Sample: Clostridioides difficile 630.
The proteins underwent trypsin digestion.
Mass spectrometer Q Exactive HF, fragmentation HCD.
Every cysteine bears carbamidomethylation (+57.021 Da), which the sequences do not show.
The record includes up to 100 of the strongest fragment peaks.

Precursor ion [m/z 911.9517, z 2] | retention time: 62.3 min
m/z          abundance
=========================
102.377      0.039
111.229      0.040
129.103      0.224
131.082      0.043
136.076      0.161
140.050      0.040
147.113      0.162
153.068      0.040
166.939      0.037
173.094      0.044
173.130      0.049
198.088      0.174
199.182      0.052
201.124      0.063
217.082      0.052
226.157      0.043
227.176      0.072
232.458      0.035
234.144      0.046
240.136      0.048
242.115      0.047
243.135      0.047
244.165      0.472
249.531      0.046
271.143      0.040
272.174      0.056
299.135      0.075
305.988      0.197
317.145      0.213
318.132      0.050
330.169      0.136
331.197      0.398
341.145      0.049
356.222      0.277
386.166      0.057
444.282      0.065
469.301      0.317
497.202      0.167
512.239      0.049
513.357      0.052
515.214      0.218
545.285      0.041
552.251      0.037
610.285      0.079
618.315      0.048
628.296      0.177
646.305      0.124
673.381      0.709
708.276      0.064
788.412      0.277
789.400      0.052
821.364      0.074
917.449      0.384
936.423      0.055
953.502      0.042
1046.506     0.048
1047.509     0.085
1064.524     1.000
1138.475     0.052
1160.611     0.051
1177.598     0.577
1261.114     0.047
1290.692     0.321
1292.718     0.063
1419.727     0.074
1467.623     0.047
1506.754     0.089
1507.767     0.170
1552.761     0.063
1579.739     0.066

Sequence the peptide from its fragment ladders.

With m/z 911.9517 and charge 2+, the precursor has a neutral mass of 1821.889 Da.

y-ion ladder, read starting at the C-terminus, from H2O plus a proton (19.018):
y1 147.113: +128.095 = K
y2 244.165: +97.052 = P
y4 513.357: +269.192 = perhaps L/I + R (order unknown)
y5 673.381: +160.024 = C(+57.02)
y6 788.412: +115.031 = D
y7 917.449: +129.037 = E
y8 1064.524: +147.075 = F
y9 1177.598: +113.074 = L/I
y10 1290.692: +113.094 = L/I
y11 1419.727: +129.035 = E
y12 1506.754: +87.027 = S
From the final y ion to the whole peptide (MH+): 316.14 = perhaps C(+57.02) + R (order unknown)

b series | from N-terminus | start H+ (1.007):
b? 317.145: +316.138 = perhaps C(+57.02) + R (order unknown)
b? 646.305: +329.160 = a gap that this step does not resolve
b? 1579.739: +933.434 = a gap that this step does not resolve
Mass difference, last b ion to MH+ minus H2O: 225.15 = perhaps K + P (order unknown)

Reading, N- to C-terminus: (316.138 Da)SELLFEDC(269.192 Da)PK (unresolved stretches are given as masses). Any L could be I.

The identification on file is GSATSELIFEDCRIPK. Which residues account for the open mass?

Gap 316.138 -> GSAT (316.138)
Gap 269.192 -> RI (269.185)
Whole peptide: calculated 1821.893 Da, measured 1821.889.

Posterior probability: 99%
Peaks accounted for:
y1-H2O	129.103
y1	147.113
AT internal	173.094
b3-H2O	198.088
LI-CO internal	199.182
SE internal	217.082
LI internal	227.176
EL internal	243.135
y2	244.165
b4-H2O	299.135
b4	317.145
TSE internal	318.132
SEL internal	330.169
b5-H2O	386.166
y4	513.357
b6-H2O	515.214
b7-H2O	628.296
b7	646.305
y5	673.381
y6	788.412
y7	917.449
y8-H2O	1046.506
y8-NH3	1047.509
y8	1064.524
y9	1177.598
y10	1290.692
y11	1419.727
y12	1506.754
b14	1579.739